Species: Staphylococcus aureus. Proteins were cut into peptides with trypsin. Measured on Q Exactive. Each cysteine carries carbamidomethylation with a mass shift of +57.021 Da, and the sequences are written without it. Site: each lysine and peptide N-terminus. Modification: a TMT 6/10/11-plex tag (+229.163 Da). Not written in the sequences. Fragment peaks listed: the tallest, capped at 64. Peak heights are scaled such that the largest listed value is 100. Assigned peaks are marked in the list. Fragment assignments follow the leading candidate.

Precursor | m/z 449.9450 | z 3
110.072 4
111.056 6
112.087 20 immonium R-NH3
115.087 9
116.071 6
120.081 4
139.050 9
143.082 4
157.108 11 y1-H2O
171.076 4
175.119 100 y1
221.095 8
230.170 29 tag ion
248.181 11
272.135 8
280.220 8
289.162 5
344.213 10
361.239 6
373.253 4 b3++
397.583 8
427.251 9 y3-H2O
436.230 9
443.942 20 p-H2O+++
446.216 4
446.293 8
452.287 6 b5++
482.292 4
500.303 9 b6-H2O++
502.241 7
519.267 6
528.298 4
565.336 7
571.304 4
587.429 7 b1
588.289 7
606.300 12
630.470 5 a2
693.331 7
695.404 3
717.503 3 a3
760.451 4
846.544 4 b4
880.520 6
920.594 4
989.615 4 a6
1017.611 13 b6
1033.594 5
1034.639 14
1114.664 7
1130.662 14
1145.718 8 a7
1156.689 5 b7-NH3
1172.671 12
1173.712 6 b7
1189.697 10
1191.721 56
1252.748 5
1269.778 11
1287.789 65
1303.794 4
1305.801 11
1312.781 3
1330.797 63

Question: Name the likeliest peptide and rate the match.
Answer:
- KASTGNRR [high, 99%]

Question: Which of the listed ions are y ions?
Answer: y1.